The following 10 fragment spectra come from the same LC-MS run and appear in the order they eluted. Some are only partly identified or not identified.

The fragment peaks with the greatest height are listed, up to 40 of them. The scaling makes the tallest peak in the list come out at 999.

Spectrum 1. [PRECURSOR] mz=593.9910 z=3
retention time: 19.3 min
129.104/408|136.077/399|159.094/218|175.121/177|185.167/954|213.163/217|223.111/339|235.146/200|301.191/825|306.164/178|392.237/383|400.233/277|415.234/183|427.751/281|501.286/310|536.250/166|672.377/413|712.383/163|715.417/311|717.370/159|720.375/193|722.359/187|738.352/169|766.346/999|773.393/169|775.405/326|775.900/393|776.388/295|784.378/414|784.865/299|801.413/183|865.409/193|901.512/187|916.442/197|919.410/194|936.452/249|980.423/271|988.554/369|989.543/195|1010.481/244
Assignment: VLQQDAHSSVTITPQR (99%)
Precursor error: +13.3 ppm
Share of listed intensity explained: 30%
Measured neutral mass: 1778.951 Da
Annotation:
129.104/408 "n/a"|136.077/399 "n/a"|159.094/218 "n/a"|175.121/177 "y1"|185.167/954 "a2"|213.163/217 "b2"|223.111/339 "n/a"|235.146/200 "n/a"|301.191/825 "n/a"|306.164/178 "n/a"|392.237/383 "n/a"|400.233/277 "y3"|415.234/183 "n/a"|427.751/281 "n/a"|501.286/310 "y4"|536.250/166 "n/a"|672.377/413 "n/a"|712.383/163 "n/a"|715.417/311 "y6"|717.370/159 "n/a"|720.375/193 "y13^2"|722.359/187 "n/a"|738.352/169 "n/a"|766.346/999 "n/a"|773.393/169 "n/a"|775.405/326 "y14-H2O^2"|775.900/393 "y14-NH3^2"|776.388/295 "n/a"|784.378/414 "n/a"|784.865/299 "n/a"|801.413/183 "n/a"|865.409/193 "n/a"|901.512/187 "y8"|916.442/197 "n/a"|919.410/194 "n/a"|936.452/249 "n/a"|980.423/271 "n/a"|988.554/369 "y9"|989.543/195 "n/a"|1010.481/244 "n/a"

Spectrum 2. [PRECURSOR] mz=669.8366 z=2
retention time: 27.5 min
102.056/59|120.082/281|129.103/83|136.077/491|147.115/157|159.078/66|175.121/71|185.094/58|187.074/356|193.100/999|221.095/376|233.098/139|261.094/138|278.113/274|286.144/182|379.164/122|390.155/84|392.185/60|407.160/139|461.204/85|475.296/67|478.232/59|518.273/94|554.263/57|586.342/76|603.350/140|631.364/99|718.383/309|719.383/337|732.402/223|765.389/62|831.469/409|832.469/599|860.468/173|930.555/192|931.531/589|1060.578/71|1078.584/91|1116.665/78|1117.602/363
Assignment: EMFAQTLQQSR (90%)
Precursor error: +14.1 ppm
Share of listed intensity explained: 18%
Measured neutral mass: 1337.659 Da
Annotation:
102.056/59 "a1"|120.082/281 "imm(F)"|129.103/83 "n/a"|136.077/491 "n/a"|147.115/157 "n/a"|159.078/66 "n/a"|175.121/71 "y1"|185.094/58 "n/a"|187.074/356 "n/a"|193.100/999 "n/a"|221.095/376 "n/a"|233.098/139 "a2"|261.094/138 "b2"|278.113/274 "n/a"|286.144/182 "n/a"|379.164/122 "n/a"|390.155/84 "b3-H2O"|392.185/60 "n/a"|407.160/139 "n/a"|461.204/85 "n/a"|475.296/67 "n/a"|478.232/59 "n/a"|518.273/94 "y4"|554.263/57 "n/a"|586.342/76 "n/a"|603.350/140 "n/a"|631.364/99 "y5"|718.383/309 "n/a"|719.383/337 "n/a"|732.402/223 "y6"|765.389/62 "n/a"|831.469/409 "n/a"|832.469/599 "n/a"|860.468/173 "y7"|930.555/192 "n/a"|931.531/589 "n/a"|1060.578/71 "y9-H2O"|1078.584/91 "y9"|1116.665/78 "n/a"|1117.602/363 "n/a"

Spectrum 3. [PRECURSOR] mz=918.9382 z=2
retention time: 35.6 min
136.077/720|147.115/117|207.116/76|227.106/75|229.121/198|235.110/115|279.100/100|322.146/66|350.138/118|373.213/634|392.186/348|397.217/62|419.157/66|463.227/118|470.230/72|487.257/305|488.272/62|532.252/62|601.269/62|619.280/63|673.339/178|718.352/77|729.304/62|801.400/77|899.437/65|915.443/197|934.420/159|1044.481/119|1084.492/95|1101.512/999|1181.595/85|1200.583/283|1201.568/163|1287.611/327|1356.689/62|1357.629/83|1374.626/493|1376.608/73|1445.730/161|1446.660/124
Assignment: DLASYSVVM[Oxidation]VDEAHER (50%)
Measured neutral mass: 1835.862 Da
Annotation:
136.077/720 "imm(Y)"|147.115/117 "n/a"|207.116/76 "n/a"|227.106/75 "n/a"|229.121/198 "b2"|235.110/115 "n/a"|279.100/100 "n/a"|322.146/66 "n/a"|350.138/118 "n/a"|373.213/634 "n/a"|392.186/348 "n/a"|397.217/62 "n/a"|419.157/66 "n/a"|463.227/118 "n/a"|470.230/72 "n/a"|487.257/305 "n/a"|488.272/62 "n/a"|532.252/62 "n/a"|601.269/62 "n/a"|619.280/63 "b6-H2O"|673.339/178 "n/a"|718.352/77 "b7-H2O"|729.304/62 "n/a"|801.400/77 "n/a"|899.437/65 "n/a"|915.443/197 "n/a"|934.420/159 "n/a"|1044.481/119 "n/a"|1084.492/95 "y9-NH3"|1101.512/999 "y9"|1181.595/85 "n/a"|1200.583/283 "y10"|1201.568/163 "n/a"|1287.611/327 "y11"|1356.689/62 "n/a"|1357.629/83 "n/a"|1374.626/493 "n/a"|1376.608/73 "n/a"|1445.730/161 "n/a"|1446.660/124 "n/a"

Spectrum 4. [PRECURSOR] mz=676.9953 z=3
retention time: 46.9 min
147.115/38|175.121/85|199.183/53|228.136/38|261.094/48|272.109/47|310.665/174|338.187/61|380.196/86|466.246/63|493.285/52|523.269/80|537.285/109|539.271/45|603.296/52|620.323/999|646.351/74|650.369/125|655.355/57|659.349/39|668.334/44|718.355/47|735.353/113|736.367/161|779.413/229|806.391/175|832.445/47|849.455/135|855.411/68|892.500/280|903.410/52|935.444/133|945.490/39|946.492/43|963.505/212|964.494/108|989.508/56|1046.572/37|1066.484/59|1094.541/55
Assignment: ELHIENLNMEADPGQYR (99%)
Precursor error: +13.3 ppm
Share of listed intensity explained: 67%
Measured neutral mass: 2027.964 Da
Annotation:
147.115/38 "n/a"|175.121/85 "y1"|199.183/53 "n/a"|228.136/38 "int NL"|261.094/48 "int ME"|272.109/47 "n/a"|310.665/174 "y5^2"|338.187/61 "y2"|380.196/86 "b3"|466.246/63 "y3"|493.285/52 "b4"|523.269/80 "y4"|537.285/109 "n/a"|539.271/45 "b9-NH3^2"|603.296/52 "y5-NH3"|620.323/999 "y5"|646.351/74 "n/a"|650.369/125 "n/a"|655.355/57 "n/a"|659.349/39 "n/a"|668.334/44 "n/a"|718.355/47 "b6-H2O"|735.353/113 "y6"|736.367/161 "b6"|779.413/229 "n/a"|806.391/175 "y7"|832.445/47 "n/a"|849.455/135 "b7"|855.411/68 "n/a"|892.500/280 "n/a"|903.410/52 "n/a"|935.444/133 "y8"|945.490/39 "b8-H2O"|946.492/43 "b8-H2O iso1"|963.505/212 "b8"|964.494/108 "n/a"|989.508/56 "n/a"|1046.572/37 "n/a"|1066.484/59 "y9"|1094.541/55 "b9"

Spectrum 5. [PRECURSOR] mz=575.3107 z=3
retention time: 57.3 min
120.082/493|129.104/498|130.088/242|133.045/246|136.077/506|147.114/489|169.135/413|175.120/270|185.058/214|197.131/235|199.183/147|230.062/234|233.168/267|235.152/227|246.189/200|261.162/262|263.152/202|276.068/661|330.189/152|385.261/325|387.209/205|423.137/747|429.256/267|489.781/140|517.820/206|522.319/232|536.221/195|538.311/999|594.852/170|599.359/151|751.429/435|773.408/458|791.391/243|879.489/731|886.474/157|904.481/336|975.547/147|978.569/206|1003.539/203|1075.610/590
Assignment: C[Carbamidomethyl]DFLIPVQTQHPIR (99%)
Precursor error: +13.2 ppm
Share of listed intensity explained: 57%
Measured neutral mass: 1722.910 Da
Annotation:
120.082/493 "imm(F)"|129.104/498 "n/a"|130.088/242 "n/a"|133.045/246 "a1"|136.077/506 "n/a"|147.114/489 "n/a"|169.135/413 "int PV-CO"|175.120/270 "y1"|185.058/214 "n/a"|197.131/235 "int PV"|199.183/147 "n/a"|230.062/234 "n/a"|233.168/267 "int FL-CO"|235.152/227 "n/a"|246.189/200 "n/a"|261.162/262 "int FL"|263.152/202 "n/a"|276.068/661 "b2"|330.189/152 "n/a"|385.261/325 "y3"|387.209/205 "n/a"|423.137/747 "b3"|429.256/267 "n/a"|489.781/140 "y8^2"|517.820/206 "n/a"|522.319/232 "y4"|536.221/195 "b4"|538.311/999 "y9^2"|594.852/170 "y10^2"|599.359/151 "n/a"|751.429/435 "y6"|773.408/458 "n/a"|791.391/243 "n/a"|879.489/731 "y7"|886.474/157 "n/a"|904.481/336 "n/a"|975.547/147 "n/a"|978.569/206 "n/a"|1003.539/203 "n/a"|1075.610/590 "y9"

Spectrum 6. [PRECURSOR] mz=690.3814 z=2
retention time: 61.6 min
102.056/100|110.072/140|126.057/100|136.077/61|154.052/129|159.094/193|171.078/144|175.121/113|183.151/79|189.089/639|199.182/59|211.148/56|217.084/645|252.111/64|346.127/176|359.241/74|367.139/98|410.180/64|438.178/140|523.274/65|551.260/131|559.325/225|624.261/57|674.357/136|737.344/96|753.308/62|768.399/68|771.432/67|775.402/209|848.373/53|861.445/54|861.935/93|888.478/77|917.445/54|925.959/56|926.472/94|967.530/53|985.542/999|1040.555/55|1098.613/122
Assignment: LPENTFIVGYAR (30%)
Measured neutral mass: 1378.748 Da
Annotation:
102.056/100 "imm(E)"|110.072/140 "n/a"|126.057/100 "n/a"|136.077/61 "imm(Y)"|154.052/129 "n/a"|159.094/193 "n/a"|171.078/144 "n/a"|175.121/113 "y1"|183.151/79 "a2"|189.089/639 "n/a"|199.182/59 "n/a"|211.148/56 "b2"|217.084/645 "n/a"|252.111/64 "n/a"|346.127/176 "n/a"|359.241/74 "n/a"|367.139/98 "n/a"|410.180/64 "n/a"|438.178/140 "n/a"|523.274/65 "n/a"|551.260/131 "n/a"|559.325/225 "n/a"|624.261/57 "n/a"|674.357/136 "n/a"|737.344/96 "n/a"|753.308/62 "n/a"|768.399/68 "n/a"|771.432/67 "n/a"|775.402/209 "n/a"|848.373/53 "n/a"|861.445/54 "n/a"|861.935/93 "n/a"|888.478/77 "n/a"|917.445/54 "n/a"|925.959/56 "n/a"|926.472/94 "n/a"|967.530/53 "n/a"|985.542/999 "n/a"|1040.555/55 "y9"|1098.613/122 "n/a"

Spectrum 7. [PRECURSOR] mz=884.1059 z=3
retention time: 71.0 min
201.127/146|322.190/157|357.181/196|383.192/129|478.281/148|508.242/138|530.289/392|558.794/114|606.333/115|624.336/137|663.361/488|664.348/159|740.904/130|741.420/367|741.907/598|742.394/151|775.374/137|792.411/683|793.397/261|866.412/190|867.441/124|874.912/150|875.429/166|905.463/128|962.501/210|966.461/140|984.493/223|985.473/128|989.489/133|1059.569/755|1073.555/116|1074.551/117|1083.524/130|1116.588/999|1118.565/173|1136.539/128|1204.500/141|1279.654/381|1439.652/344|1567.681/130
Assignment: QVEPAVDTSGVQC[Carbamidomethyl]YGPGIEGQGVFR (99%)
Precursor error: +17.6 ppm
Share of listed intensity explained: 59%
Measured neutral mass: 2649.296 Da
Annotation:
201.127/146 "n/a"|322.190/157 "y2"|357.181/196 "b3"|383.192/129 "n/a"|478.281/148 "y4"|508.242/138 "b5-NH3"|530.289/392 "y10^2"|558.794/114 "y11^2"|606.333/115 "y5"|624.336/137 "b6"|663.361/488 "y6"|664.348/159 "n/a"|740.904/130 "n/a"|741.420/367 "n/a"|741.907/598 "n/a"|742.394/151 "n/a"|775.374/137 "y7-NH3"|792.411/683 "y7"|793.397/261 "n/a"|866.412/190 "n/a"|867.441/124 "n/a"|874.912/150 "n/a"|875.429/166 "n/a"|905.463/128 "n/a"|962.501/210 "y9"|966.461/140 "b10-H2O"|984.493/223 "n/a"|985.473/128 "n/a"|989.489/133 "n/a"|1059.569/755 "y10"|1073.555/116 "n/a"|1074.551/117 "n/a"|1083.524/130 "b11"|1116.588/999 "y11"|1118.565/173 "n/a"|1136.539/128 "n/a"|1204.500/141 "n/a"|1279.654/381 "y12"|1439.652/344 "y13"|1567.681/130 "n/a"

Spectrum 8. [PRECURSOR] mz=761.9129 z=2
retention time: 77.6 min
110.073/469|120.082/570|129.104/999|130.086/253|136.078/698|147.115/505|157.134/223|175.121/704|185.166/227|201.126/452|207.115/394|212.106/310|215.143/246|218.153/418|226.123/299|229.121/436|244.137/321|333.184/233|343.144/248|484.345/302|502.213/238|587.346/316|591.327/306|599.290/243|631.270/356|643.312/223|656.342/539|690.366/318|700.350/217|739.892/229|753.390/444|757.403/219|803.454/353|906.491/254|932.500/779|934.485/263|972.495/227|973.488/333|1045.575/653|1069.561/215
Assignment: SFDKLELLEC[Carbamidomethyl]IR (99%)
Precursor error: +16.5 ppm
Share of listed intensity explained: 32%
Measured neutral mass: 1521.811 Da
Annotation:
110.073/469 "n/a"|120.082/570 "imm(F)"|129.104/999 "n/a"|130.086/253 "n/a"|136.078/698 "n/a"|147.115/505 "n/a"|157.134/223 "n/a"|175.121/704 "y1"|185.166/227 "n/a"|201.126/452 "n/a"|207.115/394 "a2"|212.106/310 "n/a"|215.143/246 "n/a"|218.153/418 "n/a"|226.123/299 "n/a"|229.121/436 "n/a"|244.137/321 "n/a"|333.184/233 "n/a"|343.144/248 "n/a"|484.345/302 "n/a"|502.213/238 "n/a"|587.346/316 "y9^2"|591.327/306 "b5"|599.290/243 "n/a"|631.270/356 "n/a"|643.312/223 "n/a"|656.342/539 "n/a"|690.366/318 "y5"|700.350/217 "n/a"|739.892/229 "n/a"|753.390/444 "parent-NH3^2"|757.403/219 "n/a"|803.454/353 "y6"|906.491/254 "n/a"|932.500/779 "y7"|934.485/263 "n/a"|972.495/227 "n/a"|973.488/333 "n/a"|1045.575/653 "y8"|1069.561/215 "n/a"

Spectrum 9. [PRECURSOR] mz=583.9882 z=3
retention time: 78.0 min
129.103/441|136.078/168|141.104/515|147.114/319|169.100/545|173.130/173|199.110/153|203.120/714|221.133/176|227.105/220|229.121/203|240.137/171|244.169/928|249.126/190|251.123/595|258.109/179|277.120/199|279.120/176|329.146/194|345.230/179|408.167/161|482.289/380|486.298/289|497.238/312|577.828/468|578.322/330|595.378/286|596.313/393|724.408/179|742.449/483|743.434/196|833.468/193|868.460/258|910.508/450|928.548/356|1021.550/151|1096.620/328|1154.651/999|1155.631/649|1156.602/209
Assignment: PAAGAEVPESVFLHLGR (99%)
Precursor error: +12.4 ppm
Share of listed intensity explained: 44%
Measured neutral mass: 1748.943 Da
Annotation:
129.103/441 "n/a"|136.078/168 "n/a"|141.104/515 "a2"|147.114/319 "n/a"|169.100/545 "b2"|173.130/173 "n/a"|199.110/153 "int PE-CO"|203.120/714 "n/a"|221.133/176 "n/a"|227.105/220 "int PE"|229.121/203 "int EV"|240.137/171 "b3"|244.169/928 "n/a"|249.126/190 "n/a"|251.123/595 "n/a"|258.109/179 "n/a"|277.120/199 "n/a"|279.120/176 "n/a"|329.146/194 "n/a"|345.230/179 "y3"|408.167/161 "n/a"|482.289/380 "y4"|486.298/289 "n/a"|497.238/312 "b6"|577.828/468 "y10^2"|578.322/330 "parent-NH3^3"|595.378/286 "y5"|596.313/393 "b7"|724.408/179 "n/a"|742.449/483 "y6"|743.434/196 "n/a"|833.468/193 "n/a"|868.460/258 "n/a"|910.508/450 "n/a"|928.548/356 "y8"|1021.550/151 "n/a"|1096.620/328 "n/a"|1154.651/999 "y10"|1155.631/649 "n/a"|1156.602/209 "n/a"

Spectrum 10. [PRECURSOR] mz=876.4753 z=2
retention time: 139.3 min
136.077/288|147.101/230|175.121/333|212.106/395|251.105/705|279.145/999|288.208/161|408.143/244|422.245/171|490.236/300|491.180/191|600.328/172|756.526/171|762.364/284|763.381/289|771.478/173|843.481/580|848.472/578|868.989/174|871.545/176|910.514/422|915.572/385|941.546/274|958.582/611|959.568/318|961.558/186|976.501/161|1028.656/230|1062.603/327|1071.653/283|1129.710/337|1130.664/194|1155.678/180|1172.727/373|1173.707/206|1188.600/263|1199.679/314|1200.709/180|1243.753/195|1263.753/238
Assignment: DYETATLSDIK[Carbamyl]ALIR (80%)
Measured neutral mass: 1750.936 Da
Annotation:
136.077/288 "imm(Y)"|147.101/230 "n/a"|175.121/333 "y1"|212.106/395 "n/a"|251.105/705 "a2"|279.145/999 "n/a"|288.208/161 "y2"|408.143/244 "b3"|422.245/171 "n/a"|490.236/300 "n/a"|491.180/191 "b4-H2O"|600.328/172 "n/a"|756.526/171 "y6"|762.364/284 "n/a"|763.381/289 "n/a"|771.478/173 "n/a"|843.481/580 "n/a"|848.472/578 "n/a"|868.989/174 "n/a"|871.545/176 "y7"|910.514/422 "n/a"|915.572/385 "n/a"|941.546/274 "y8-NH3"|958.582/611 "y8"|959.568/318 "n/a"|961.558/186 "n/a"|976.501/161 "n/a"|1028.656/230 "n/a"|1062.603/327 "n/a"|1071.653/283 "y9"|1129.710/337 "n/a"|1130.664/194 "n/a"|1155.678/180 "y10-NH3"|1172.727/373 "y10"|1173.707/206 "n/a"|1188.600/263 "n/a"|1199.679/314 "n/a"|1200.709/180 "n/a"|1243.753/195 "y11"|1263.753/238 "n/a"

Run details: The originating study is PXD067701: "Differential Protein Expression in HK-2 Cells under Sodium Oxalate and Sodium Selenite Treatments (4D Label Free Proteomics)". Sampled organism(s): Homo sapiens. The sample: strain: HK-2; material: cells. Enzymatic digestion was performed using trypsin. The spectra come from Q Exactive, and fragmentation was by HCD.